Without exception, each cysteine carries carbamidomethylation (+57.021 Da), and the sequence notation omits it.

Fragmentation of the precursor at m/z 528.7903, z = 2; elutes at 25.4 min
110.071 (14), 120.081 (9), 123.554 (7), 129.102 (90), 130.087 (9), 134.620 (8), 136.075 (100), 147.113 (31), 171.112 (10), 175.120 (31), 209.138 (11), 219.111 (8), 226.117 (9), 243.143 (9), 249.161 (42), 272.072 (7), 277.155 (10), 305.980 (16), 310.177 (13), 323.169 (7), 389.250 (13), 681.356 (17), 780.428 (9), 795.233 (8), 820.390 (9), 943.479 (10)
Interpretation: IYVYENKK, probability 99%
Mods: none
Chemical formula: C50H77N11O14
Intensity explained: 67%
Protein's organism: Homo sapiens
Precursor neutral mass: 1055.566 Da
Fragment annotation: 129.102 [y1-H2O], 130.087 [y1-NH3], 136.075 [immonium Y], 147.113 [y1], 243.143 [int. NK], 249.161 [a2], 277.155 [b2], 389.250 [y3], 681.356 [y5], 780.428 [y6], 943.479 [y7]

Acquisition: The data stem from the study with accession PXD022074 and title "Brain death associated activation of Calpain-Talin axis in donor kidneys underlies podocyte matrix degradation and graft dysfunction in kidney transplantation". Source organism: Homo sapiens. The sample: run type: fraction series; material: kidney cortex biopsy, pooled; fraction: gel slice 07. Protease: trypsin. Note that the instrument was Q Exactive HF.